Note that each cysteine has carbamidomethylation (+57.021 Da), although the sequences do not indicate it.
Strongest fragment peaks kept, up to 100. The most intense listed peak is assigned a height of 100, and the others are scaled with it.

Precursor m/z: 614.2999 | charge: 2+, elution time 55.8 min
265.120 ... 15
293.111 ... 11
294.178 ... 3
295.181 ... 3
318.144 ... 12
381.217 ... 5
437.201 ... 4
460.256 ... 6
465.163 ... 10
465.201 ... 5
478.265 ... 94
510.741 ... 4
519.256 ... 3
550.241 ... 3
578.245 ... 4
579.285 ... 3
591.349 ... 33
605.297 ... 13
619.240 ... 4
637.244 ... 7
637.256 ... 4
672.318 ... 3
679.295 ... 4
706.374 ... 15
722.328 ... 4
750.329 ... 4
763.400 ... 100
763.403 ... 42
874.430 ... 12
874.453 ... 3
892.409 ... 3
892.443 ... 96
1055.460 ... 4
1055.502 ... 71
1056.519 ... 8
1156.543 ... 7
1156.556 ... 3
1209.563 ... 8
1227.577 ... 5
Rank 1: ATYEGDIPSFK, uncertain; or ATYEGDLPSFK, uncertain
The I/L forms fit the peaks equally well.
Neutral mass: 1226.585 Da
Ions assigned for the first candidate: 265.120: int. TY, 293.111: int. YE, 294.178: y2+, 318.144: b3-H2O+, 381.217: y3+, 437.201: a4+, 460.256: y4-H2O+, 465.163: int. YEGD, 465.201: b4+, 478.265: y4+, 519.256: y9-H2O++, 591.349: y5+, 605.297: precursor-H2O++, 619.240: b6-H2O+, 637.244: b6+, 706.374: y6+, 750.329: b7+, 763.400: y7+, 874.430: y8-H2O+, 892.443: y8+, 1055.502: y9+, 1156.556: y10+

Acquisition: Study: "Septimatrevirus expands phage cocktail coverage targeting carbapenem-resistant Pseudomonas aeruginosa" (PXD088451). The protein sample was treated with trypsin for digestion. Measurements were performed with timsTOF HT as the instrument.